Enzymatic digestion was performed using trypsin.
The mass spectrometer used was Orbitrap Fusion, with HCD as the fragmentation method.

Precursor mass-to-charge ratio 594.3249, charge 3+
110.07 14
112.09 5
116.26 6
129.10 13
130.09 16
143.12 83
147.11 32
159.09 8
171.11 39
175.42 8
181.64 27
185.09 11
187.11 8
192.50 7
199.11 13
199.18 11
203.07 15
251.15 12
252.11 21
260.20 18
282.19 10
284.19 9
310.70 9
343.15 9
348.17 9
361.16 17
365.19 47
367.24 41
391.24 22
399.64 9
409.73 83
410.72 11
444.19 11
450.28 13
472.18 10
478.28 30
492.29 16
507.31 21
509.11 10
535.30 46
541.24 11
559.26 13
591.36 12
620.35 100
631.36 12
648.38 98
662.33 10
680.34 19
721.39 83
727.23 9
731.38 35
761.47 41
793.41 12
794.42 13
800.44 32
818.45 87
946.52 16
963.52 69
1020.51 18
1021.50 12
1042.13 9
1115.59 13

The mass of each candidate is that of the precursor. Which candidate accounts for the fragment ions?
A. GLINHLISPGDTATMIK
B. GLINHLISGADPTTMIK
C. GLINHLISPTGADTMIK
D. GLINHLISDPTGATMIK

Choose D, GLINHLISDPTGATMIK. Compare the matched b and y ions: 10 for A, 10 for B, 10 for C and 15 for D.

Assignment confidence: 99%
Peak assignments: 110.07: imm H; 129.10: y1-18; 130.09: y1-17; 143.12: a2; 147.11: y1; 171.11: b2; 199.11: int PT; 203.07: int SD; 251.15: int HL; 252.11: int NH; 260.20: y2; 284.19: b3; 361.16: int GATM; 365.19: int INH; 391.24: y3; 409.73: y8^2; 478.28: int LINH; 492.29: y4; 507.31: a5; 535.30: b5; 559.26: int PTGATM; 620.35: y6; 631.36: b6-17; 648.38: b6; 721.39: y7; 761.47: b7; 800.44: y8-18; 818.45: y8; 963.52: b9; 1020.51: y10